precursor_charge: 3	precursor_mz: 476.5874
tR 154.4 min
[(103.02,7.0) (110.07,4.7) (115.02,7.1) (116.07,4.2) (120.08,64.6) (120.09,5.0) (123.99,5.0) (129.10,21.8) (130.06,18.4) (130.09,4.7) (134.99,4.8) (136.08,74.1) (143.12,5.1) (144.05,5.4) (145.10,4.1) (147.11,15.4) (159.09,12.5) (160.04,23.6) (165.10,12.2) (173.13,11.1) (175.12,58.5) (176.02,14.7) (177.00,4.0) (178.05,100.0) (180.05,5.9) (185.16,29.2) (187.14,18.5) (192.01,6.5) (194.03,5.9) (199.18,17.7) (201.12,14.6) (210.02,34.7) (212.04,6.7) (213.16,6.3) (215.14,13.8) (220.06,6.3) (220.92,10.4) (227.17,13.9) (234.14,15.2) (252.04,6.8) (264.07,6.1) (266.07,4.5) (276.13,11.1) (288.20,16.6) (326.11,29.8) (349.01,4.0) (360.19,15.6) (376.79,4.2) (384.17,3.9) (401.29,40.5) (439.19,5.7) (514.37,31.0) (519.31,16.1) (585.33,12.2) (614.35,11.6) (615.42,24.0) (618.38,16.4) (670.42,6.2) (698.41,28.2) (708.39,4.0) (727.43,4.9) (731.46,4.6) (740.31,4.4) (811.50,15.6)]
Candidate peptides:
#1 FQTDGTYTLIIR 99%
Molecular formula: C65H102N16O20; Calculated mass: 1426.7456 Da; Precursor error: -3.7 ppm; Intensity explained: 31%; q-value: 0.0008; Protein: 26S proteasome non-ATPase regulatory subunit 3 (Psmd3, P14685); Protein positions: 382-393; Species: Mus musculus; Residues the ladder does not order: F1-Q2, T3-Y7
Identified fragments: 136.08: imm. Y, 120.08: imm. F, 175.12: y1, 401.29: y3, 514.37: y4, 615.42: y5, 288.20: y2, 276.13: b2

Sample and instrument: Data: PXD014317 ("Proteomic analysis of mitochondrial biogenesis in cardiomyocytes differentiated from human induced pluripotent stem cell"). Organisms in this study: Homo sapiens and Mus musculus. The sample: material: heart; time: neonatal (postnatal day 1); extract: mitochondria-enriched protein extract. Enzyme: trypsin. Spectra were acquired on Q Exactive.